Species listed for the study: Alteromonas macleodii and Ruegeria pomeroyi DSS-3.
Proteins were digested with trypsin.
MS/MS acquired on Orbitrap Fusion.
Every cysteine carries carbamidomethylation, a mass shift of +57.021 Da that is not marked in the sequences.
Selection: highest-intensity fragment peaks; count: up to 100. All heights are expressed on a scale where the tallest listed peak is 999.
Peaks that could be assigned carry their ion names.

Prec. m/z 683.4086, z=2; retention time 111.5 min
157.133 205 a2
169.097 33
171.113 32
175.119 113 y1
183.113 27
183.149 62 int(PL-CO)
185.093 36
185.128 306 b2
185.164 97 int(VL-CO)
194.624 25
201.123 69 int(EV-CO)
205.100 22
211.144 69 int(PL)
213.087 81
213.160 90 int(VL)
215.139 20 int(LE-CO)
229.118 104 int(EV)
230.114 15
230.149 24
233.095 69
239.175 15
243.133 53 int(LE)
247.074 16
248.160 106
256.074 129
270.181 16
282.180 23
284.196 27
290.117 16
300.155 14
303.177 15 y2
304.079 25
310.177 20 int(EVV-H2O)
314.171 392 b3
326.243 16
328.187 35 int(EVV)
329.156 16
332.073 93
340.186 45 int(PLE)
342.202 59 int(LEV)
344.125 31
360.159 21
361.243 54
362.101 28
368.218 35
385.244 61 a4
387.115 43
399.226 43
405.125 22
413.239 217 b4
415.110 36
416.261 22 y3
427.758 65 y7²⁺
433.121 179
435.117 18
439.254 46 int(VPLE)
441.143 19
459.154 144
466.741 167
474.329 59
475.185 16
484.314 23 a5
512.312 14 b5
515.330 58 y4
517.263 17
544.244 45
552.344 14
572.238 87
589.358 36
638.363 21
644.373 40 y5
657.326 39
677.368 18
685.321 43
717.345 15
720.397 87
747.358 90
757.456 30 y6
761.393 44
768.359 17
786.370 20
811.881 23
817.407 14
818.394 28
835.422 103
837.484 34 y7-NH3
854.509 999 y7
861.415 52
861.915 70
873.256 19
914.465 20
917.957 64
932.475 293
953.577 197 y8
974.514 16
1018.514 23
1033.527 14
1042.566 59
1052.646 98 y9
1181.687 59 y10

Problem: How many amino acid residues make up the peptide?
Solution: 12 residues.

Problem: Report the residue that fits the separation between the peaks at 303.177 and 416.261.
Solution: For a gap of 113.084, the match is leucine or isoleucine (L/I), with residue mass 113.084.

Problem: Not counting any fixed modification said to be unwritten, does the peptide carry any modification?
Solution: Nope.

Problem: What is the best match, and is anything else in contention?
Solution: ALEVVPLEVLQR [very strong, 99%]